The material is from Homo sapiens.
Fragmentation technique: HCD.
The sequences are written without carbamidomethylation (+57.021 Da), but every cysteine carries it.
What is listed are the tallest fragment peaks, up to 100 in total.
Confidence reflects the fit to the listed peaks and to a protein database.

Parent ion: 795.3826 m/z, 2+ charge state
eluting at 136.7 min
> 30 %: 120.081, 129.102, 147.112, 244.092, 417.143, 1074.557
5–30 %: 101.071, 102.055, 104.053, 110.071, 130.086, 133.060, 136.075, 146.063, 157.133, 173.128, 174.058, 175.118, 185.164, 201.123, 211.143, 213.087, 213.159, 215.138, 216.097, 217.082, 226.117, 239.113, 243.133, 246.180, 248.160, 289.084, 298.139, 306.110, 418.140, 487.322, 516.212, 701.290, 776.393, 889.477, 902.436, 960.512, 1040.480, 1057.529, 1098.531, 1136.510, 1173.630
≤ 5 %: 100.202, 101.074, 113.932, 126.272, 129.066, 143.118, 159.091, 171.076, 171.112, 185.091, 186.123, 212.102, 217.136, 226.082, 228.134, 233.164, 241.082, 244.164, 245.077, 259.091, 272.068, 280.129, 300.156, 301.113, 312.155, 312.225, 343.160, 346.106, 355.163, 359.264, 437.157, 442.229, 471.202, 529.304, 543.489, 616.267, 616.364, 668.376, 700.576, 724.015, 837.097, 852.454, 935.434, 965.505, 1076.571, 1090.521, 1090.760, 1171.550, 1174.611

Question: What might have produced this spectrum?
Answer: [Acetyl]-MDQVNALCEQLVK (99%)

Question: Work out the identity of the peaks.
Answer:
* 101.07 = immonium Q
* 102.06 = immonium E
* 104.05 = immonium M
* 129.10 = y1-H2O
* 130.09 = y1-NH3
* 146.06 = a1
* 147.11 = y1
* 174.06 = b1
* 246.18 = y2
* 289.08 = b2
* 343.16 = internal-DQV
* 359.26 = y3
* 417.14 = b3
* 418.14 = internal-CEQ
* 487.32 = y4
* 516.21 = b4
* 616.36 = y5
* 701.29 = b6
* 776.39 = y6
* 889.48 = y7
* 960.51 = y8
* 1057.53 = y9-NH3
* 1074.56 = y9
* 1173.63 = y10

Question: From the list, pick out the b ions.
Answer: b1, b2, b3, b4 and b6.

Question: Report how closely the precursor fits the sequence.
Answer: The calculated m/z equals 795.3867; accordingly, the error equals -5.2 ppm.

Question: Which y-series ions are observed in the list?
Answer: y1, y2, y3, y4, y5, y6, y7, y8, y9 and y10.

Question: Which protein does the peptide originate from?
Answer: Exportin-5 (XPO5, Q9HAV4), residues 3 to 15.